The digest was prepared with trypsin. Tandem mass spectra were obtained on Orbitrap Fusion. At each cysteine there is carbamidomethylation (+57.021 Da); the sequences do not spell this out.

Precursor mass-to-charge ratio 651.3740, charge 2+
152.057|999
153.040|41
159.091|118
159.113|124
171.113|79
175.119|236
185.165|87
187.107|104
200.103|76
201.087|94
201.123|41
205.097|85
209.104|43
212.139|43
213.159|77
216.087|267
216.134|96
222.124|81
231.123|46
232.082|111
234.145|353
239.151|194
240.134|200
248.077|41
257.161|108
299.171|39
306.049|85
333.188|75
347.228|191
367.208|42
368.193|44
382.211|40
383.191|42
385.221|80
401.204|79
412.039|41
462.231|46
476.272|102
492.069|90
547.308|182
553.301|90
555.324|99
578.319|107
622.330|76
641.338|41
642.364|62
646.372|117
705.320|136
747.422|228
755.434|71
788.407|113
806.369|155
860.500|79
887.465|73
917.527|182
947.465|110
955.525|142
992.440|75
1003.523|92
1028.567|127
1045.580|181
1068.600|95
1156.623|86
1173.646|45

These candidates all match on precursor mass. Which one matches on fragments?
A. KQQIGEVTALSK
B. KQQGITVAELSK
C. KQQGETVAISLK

B

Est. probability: 99%
Labelled peaks:
- internal-GI, 171.11
- internal-AE, 201.09
- internal-TV, 201.12
- y2-H2O, 216.13
- y2, 234.15
- b2-H2O, 239.15
- b2-NH3, 240.13
- b2, 257.16
- internal-QGI, 299.17
- y3, 347.23
- b3-H2O, 367.21
- b3-NH3, 368.19
- b3, 385.22
- internal-TVAE, 401.20
- y4, 476.27
- y5, 547.31
- b5, 555.32
- b11++, 578.32
- precursor-H2O++, 642.36
- y6, 646.37
- y7, 747.42
- b7, 755.43
- y8, 860.50
- y9, 917.53
- b9, 955.53
- y10-NH3, 1028.57
- y10, 1045.58
- b10, 1068.60
- y11-NH3, 1156.62
- y11, 1173.65
Probably co-isolated: TKHPIVATNWTNEEGTR [z=3] - y1 175.12, y3 333.19, y4 462.23, y6 705.32, y8 992.44